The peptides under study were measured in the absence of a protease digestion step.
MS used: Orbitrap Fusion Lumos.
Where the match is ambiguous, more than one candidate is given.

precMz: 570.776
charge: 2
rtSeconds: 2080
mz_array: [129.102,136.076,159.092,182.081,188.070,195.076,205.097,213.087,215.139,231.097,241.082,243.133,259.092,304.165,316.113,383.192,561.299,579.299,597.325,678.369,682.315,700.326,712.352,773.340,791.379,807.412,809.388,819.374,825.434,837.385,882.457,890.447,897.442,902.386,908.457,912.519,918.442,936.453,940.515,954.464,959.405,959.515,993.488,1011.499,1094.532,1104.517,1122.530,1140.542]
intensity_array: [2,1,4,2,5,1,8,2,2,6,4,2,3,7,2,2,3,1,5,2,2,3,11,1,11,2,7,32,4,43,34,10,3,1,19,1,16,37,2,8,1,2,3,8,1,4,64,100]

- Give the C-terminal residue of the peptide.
  It is tryptophan (W).

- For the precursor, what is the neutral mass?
  1139.537 Da. Working: subtract the proton mass 1.00728 from the m/z, then multiply by 2.

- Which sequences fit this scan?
  EEGIDRHVW
Match probability: 0.99
Other contenders: none

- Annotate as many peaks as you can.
  imm W = 159.092; y1 = 205.097; a2 = 231.097; b2-18 = 241.082; b2 = 259.092; y2 = 304.165; b3 = 316.113; y4 = 597.325; b6-18 = 682.315; b6 = 700.326; y5 = 712.352; a7 = 809.388; b7-18 = 819.374; y6 = 825.434; b7 = 837.385; y7 = 882.457; a8 = 908.457; b8-18 = 918.442; b8 = 936.453; y8-18 = 993.488; y8 = 1011.499; parent = 1140.542